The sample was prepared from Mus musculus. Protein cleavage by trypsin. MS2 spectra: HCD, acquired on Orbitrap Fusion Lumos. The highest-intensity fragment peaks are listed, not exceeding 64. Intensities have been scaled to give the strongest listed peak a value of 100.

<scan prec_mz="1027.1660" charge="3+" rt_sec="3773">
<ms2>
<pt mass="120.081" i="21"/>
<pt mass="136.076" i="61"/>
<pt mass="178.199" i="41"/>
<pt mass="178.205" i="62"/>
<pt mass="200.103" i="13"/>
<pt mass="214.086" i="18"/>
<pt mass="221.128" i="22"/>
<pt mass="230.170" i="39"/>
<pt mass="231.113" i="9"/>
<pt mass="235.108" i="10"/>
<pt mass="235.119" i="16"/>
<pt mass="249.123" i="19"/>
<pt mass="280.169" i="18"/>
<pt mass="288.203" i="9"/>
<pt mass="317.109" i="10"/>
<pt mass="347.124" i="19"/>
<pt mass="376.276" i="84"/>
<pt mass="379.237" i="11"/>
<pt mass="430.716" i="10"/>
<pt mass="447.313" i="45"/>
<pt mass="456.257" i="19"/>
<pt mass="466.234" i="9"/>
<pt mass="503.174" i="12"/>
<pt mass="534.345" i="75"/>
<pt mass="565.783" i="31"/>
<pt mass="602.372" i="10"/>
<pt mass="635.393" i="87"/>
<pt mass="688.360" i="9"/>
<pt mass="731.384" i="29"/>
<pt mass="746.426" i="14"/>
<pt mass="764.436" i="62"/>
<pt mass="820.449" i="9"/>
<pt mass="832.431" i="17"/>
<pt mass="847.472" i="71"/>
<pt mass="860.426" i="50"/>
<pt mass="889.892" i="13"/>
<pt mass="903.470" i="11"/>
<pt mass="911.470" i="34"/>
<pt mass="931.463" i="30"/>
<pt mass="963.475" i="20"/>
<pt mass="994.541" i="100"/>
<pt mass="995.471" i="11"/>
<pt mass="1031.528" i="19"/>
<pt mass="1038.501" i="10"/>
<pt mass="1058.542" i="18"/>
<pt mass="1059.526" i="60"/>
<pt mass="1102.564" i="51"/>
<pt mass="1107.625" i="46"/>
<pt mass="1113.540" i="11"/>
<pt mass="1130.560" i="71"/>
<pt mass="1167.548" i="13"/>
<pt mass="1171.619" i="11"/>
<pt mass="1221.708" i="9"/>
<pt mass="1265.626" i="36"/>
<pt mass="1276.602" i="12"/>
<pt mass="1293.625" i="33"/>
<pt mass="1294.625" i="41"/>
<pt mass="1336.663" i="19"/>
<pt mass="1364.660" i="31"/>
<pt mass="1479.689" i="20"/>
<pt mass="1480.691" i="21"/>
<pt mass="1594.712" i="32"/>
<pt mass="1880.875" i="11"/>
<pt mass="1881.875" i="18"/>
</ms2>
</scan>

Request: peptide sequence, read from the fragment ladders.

Precursor m/z = 1027.1660, charge = 3+, neutral mass = 3078.476 Da.

The y ions, taken from the C-terminus, build up from water plus a proton (19.018):
y1 376.276: +357.258 = K(+229.16)
y2 447.313: +71.037 = A
y3 534.345: +87.032 = S
y4 635.393: +101.048 = T
y5 764.436: +129.043 = E
y6 911.470: +147.034 = M(+15.99)
y7 1058.542: +147.072 = F
y8 1171.619: +113.077 = L/I
Taking the last y ion from MH+ leaves 1907.86 = unidentified residues

The b series goes from the N-terminus, and its starting value is a proton (1.007):
b? 456.257: +455.250 = unidentified residues
b? 731.384: +275.127 = a mass that would fit F + Q
b? 860.426: +129.042 = E
b? 931.463: +71.037 = A
b? 1059.526: +128.063 = Q
b? 1130.560: +71.034 = A
b? 1293.625: +163.065 = Y
b? 1364.660: +71.035 = A
b? 1479.689: +115.029 = D
b? 1594.712: +115.023 = D

Joining the ladders at b 1594.712 and y 1171.619: 314.16 = unidentified residues

Together the steps give <gap 455.250><gap 275.127>EAQAYADD<gap 314.16>LFM[Oxidation]ETSAK[TMT6plex], with each open stretch written as its mass. I and L are not distinguished.

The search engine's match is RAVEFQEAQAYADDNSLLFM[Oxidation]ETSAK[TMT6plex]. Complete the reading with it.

The gap of 455.250 is RAVE, calculated 455.249.
The gap of 275.127 is FQ, calculated 275.127.
The gap of 314.16 is NSL, calculated 314.159.
Total: 3078.481 Da calculated, 3078.476 Da from the precursor.

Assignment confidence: secure
Peak labels:
  120.08 immonium F
  136.08 immonium Y
  200.10 internal AQ
  230.17 tag ion
  235.11 internal AY
  317.11 internal DNS
  376.28 y_1
  430.72 b_7^2+
  447.31 y_2
  456.26 b_4
  466.23 b_8^2+
  534.35 y_3
  565.78 b_10^2+
  635.39 y_4
  731.38 b_6
  746.43 y_5-18
  764.44 y_5
  832.43 a_7
  847.47 y_6-64
  860.43 b_7
  889.89 b_16-17^2+
  903.47 a_8
  911.47 y_6
  931.46 b_8
  994.54 y_7-64
  1031.53 a_9
  1058.54 y_7
  1059.53 b_9
  1102.56 a_10
  1107.63 y_8-64
  1113.54 b_10-17
  1130.56 b_10
  1171.62 y_8
  1265.63 a_11
  1276.60 b_11-17
  1293.63 b_11
  1294.63 b_11 isotope
  1336.66 a_12
  1364.66 b_12
  1479.69 b_13
  1480.69 b_13 isotope
  1594.71 b_14